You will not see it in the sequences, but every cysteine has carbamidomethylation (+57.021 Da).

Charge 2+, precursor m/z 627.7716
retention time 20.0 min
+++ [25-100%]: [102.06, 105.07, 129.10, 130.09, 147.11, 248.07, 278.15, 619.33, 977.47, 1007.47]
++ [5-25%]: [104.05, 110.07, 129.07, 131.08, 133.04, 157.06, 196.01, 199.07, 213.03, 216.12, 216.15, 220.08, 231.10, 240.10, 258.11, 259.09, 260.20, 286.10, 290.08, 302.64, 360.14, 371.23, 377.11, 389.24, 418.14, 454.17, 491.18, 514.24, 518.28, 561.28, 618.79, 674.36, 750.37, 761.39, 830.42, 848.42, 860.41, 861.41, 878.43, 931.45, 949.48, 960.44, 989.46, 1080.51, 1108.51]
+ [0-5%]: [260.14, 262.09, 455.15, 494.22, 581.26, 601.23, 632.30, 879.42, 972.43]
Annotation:
102.06  immonium E
104.05  immonium M
129.10  y1-H2O
130.09  y1-NH3
133.04  immonium C(cam)
147.11  y1
220.08  a2
248.07  b2
260.20  y2
360.14  internal TEE
371.23  y3-H2O
377.11  b3
389.24  y3
418.14  internal CEQ
491.18  internal MTEE
518.28  y4
619.33  y5
750.37  y6
861.41  y7-NH3
878.43  y7
989.46  y8-H2O
1007.47  y8
Best match: SCEQMTEELK
ID confidence: almost certain
PTMs: only the fixed ones | Chemical formula: C49H83N13O21S2 | Calculated monoisotopic mass: 1253.5268 Da | Matched intensity: 48% | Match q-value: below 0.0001 | Protein: Expressed protein (EmuJ_000990300, A0A068YFT6) | Species: Echinococcus multilocularis | Observed mass: 1253.529 Da

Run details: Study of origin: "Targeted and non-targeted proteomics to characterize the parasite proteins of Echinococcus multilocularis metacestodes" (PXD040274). The sample comes from Echinococcus multilocularis. Sample conditions: material: metacestode vesicle tissue; method: nanoLC C18, Q Exactive, data-dependent label-free. The peptides come from proteins digested with trypsin. Precursor fragmentation: HCD.